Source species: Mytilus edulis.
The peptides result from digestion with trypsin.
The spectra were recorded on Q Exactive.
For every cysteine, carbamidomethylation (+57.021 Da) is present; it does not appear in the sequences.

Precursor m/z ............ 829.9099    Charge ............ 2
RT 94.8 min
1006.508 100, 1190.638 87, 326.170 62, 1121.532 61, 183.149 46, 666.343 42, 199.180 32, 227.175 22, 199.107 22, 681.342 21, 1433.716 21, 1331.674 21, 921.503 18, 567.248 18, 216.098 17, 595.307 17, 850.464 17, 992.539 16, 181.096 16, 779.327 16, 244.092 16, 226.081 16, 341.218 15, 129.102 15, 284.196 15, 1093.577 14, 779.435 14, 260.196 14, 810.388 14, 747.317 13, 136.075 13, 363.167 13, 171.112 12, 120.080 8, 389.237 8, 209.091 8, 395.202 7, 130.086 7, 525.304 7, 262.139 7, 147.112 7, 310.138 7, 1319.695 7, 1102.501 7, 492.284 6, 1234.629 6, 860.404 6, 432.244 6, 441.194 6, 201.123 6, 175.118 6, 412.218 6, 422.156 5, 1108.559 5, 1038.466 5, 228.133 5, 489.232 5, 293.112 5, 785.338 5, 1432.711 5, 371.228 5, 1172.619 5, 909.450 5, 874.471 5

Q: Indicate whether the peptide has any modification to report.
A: No reportable modification.

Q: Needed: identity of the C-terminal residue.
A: It is lysine (K).

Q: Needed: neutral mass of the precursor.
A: Using (m/z − 1.00728) × 2, the mass is 1657.805 Da.

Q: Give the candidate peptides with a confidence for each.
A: EPTPIDPVEYEELK (prob. 0.99)

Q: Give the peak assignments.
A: 129.102: y1-18, 130.086: y1-17, 136.075: imm(Y), 147.112: y1, 199.107: a2, 209.091: b2-18, 260.196: y2, 310.138: b3-18, 326.170: int(PID), 371.228: y3-18, 389.237: y3, 422.156: int(EYE), 441.194: int(DPVE), 489.232: int(PVEY), 666.343: y11^2, 681.342: y5, 747.317: int(PVEYEE), 810.388: y6, 909.450: y7, 1006.508: y8, 1121.532: y9, 1234.629: y10, 1331.674: y11, 1432.711: y12

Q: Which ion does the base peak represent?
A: The peak at m/z 1006.508 belongs to y8, i.e. the last 8 residues (PVEYEELK), charge 1+.